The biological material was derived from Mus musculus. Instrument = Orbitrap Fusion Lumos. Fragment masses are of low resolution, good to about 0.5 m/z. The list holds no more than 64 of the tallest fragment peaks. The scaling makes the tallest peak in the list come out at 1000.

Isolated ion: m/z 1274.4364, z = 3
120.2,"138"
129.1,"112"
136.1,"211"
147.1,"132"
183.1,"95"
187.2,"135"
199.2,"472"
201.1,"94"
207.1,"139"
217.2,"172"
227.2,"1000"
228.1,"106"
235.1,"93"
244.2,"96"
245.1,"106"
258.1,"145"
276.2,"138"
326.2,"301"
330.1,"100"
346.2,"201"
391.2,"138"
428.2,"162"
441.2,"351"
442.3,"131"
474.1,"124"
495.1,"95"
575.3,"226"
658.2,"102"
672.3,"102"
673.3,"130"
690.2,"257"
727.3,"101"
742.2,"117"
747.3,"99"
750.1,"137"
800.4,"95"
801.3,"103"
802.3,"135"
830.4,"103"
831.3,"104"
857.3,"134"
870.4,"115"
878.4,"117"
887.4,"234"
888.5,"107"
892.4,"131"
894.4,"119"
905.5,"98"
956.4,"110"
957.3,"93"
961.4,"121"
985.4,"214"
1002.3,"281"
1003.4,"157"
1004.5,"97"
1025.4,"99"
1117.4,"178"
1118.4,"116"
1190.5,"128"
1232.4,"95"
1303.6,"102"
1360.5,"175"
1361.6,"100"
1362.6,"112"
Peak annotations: none
Proposed sequence: no peptide assigned
Measured neutral mass: 3820.287 Da